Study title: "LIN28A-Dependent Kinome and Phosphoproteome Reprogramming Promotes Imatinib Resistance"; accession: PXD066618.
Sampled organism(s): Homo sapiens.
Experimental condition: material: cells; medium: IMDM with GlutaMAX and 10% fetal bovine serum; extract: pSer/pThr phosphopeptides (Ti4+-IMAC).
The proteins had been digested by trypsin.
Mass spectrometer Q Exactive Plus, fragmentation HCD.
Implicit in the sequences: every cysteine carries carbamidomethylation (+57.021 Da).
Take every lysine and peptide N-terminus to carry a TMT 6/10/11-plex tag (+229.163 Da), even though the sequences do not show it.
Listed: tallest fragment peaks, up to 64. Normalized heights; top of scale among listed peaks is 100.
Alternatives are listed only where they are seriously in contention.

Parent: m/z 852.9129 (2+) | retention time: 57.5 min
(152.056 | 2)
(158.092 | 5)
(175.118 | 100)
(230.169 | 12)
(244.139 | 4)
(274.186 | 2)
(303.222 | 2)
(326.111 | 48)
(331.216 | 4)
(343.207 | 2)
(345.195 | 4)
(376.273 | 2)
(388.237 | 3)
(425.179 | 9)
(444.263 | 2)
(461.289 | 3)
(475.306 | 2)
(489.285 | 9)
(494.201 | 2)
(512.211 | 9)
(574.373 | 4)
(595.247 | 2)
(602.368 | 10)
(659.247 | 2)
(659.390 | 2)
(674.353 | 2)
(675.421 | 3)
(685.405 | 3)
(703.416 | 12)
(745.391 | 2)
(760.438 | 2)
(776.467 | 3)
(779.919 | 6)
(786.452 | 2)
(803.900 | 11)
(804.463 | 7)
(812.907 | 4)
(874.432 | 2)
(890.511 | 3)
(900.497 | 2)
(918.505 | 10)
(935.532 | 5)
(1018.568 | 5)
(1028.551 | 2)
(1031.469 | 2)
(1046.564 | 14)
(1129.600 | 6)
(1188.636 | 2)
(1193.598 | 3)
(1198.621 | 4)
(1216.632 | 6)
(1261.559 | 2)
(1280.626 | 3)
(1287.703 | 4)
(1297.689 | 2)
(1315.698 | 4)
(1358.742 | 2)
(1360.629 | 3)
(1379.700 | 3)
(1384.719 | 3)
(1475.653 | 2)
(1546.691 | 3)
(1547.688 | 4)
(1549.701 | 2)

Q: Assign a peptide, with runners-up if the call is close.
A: DVTEAEQAEEQAR
Reliability: 0.99

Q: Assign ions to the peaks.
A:
y1-NH3: 158.092
y1: 175.118
cleaved tag: 230.169
b1: 345.195
b2: 444.263
b4: 674.353
b5: 745.391
b6: 874.432
y9: 1031.469
y11: 1261.559
y12: 1360.629